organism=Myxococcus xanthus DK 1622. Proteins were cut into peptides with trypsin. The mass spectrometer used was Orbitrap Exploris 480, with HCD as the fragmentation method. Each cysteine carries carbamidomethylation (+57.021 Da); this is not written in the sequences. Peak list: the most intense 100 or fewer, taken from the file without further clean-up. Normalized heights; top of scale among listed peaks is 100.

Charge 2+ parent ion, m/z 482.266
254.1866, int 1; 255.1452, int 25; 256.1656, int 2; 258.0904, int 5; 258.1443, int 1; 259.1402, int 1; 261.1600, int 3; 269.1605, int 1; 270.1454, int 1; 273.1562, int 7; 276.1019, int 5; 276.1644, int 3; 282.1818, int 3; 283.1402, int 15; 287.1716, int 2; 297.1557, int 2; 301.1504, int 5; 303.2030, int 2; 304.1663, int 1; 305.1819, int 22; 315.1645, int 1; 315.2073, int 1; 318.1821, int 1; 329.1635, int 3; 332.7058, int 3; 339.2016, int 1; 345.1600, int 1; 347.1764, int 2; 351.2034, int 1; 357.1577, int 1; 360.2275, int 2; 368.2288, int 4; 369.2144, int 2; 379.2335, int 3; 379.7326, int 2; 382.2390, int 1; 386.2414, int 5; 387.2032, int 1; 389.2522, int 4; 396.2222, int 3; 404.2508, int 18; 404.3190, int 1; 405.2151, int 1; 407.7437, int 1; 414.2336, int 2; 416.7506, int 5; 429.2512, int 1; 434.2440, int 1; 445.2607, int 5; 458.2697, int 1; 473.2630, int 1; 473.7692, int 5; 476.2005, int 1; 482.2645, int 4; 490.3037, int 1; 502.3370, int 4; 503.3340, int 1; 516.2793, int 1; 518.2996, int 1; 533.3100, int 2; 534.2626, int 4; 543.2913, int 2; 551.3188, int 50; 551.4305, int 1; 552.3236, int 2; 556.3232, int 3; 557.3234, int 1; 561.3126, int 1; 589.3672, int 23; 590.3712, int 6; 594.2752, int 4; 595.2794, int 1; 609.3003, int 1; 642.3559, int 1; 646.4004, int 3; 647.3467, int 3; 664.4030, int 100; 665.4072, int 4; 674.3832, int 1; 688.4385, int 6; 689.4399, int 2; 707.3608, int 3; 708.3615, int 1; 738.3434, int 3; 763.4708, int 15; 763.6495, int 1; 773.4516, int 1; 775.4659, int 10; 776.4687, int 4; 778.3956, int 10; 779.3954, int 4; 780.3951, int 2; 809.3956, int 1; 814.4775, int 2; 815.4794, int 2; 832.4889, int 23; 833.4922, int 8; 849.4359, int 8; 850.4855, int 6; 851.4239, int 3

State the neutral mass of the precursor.
Neutral mass = 2 × (m/z − 1.00728) = 962.517 Da.

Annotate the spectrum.
276.1644 [y2 +TR], 389.2522 [y3 +L], 502.3370 [y4 +L], 589.3672 [y5 +S], 688.4385 [y6 +V], 775.4659 [y7 +S], 832.4889 [y8 +G], 416.7506 [y8^2+], 276.1019 [b3 +MGS], 259.1402 [y2-17], 379.2335 [y7-18^2+], 814.4775 [y8-18], 407.7437 [y8-18^2+], 258.0904 [b3-18], 357.1577 [b4-18], 473.2630 [p-18^2+], 379.7326 [y7-18^2+ iso1], 590.3712 [y5 iso1], 689.4399 [y6 iso1], 776.4687 [y7 iso1], 815.4794 [y8-18 iso1], 833.4922 [y8 iso1]

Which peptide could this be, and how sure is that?
MGSVSLLTR - 90%